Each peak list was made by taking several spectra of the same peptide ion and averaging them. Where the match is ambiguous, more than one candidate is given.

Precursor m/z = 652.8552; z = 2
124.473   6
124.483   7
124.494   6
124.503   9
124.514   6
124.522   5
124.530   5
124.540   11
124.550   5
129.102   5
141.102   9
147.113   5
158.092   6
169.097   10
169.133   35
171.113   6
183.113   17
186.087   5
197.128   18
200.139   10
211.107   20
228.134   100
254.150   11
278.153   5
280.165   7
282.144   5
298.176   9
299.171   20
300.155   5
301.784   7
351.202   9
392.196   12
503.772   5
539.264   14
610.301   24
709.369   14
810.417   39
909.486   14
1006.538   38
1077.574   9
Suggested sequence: LNAPVTVAFNMK
P(correct): 99%
Monoisotopic mass: 1303.6958 Da
Protein match: Protein TrbI (trbI, P18006)
Marked peaks: 228.13 b2+, 810.42 y7+, 1006.54 y9+, 169.13 int PV-CO, 610.30 y5+, 299.17 b3+, 211.11 b2-NH3+, 197.13 int PV, 909.49 y8+, 709.37 y6+, 539.26 y4+, 392.20 y3+, 200.14 a2+, 169.10 int AP, 1077.57 y10+, 298.18 int PVT, 141.10 int AP-CO, 280.17 int PVT-H2O, 158.09 int NA-CO, 171.11 int VA, 186.09 int NA, 278.15 y2+, 147.11 y1+, 503.77 y9++, 282.14 b3-NH3+, 129.10 y1-H2O+

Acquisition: The sample was taken from Escherichia coli. Fragmentation type: HCD.